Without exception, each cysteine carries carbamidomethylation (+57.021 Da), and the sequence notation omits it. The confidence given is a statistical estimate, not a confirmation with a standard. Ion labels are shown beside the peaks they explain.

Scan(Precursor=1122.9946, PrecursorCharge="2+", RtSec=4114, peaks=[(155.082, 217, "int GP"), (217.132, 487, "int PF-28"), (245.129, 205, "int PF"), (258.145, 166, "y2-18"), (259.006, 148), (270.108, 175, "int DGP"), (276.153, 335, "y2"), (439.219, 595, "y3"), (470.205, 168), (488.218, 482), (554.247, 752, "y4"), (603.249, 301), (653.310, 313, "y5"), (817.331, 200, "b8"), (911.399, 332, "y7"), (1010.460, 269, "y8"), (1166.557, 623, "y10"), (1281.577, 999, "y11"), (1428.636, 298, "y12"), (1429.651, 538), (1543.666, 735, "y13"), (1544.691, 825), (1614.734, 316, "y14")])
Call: VN[+0.9840]DGPFADFN[+0.9840]GVVEEVDYEK (confidence 95%)
Chemical formula: C100H141N21O38
Precursor mass error: +0.0 ppm
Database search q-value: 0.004
Precursor neutral mass: 2243.975 Da
Order not shown by the fragments: V1-F6, G11-V12, E19-K20

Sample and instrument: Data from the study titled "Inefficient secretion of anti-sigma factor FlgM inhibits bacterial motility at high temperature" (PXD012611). Species: Escherichia coli. Sample details: run type: fraction series; material: cells; pool: peptides of all growth temperatures (37°C and 42°C); extract: high pH reversed-phase peptide fraction. Digestion was done with trypsin. Instrument of acquisition: Q Exactive.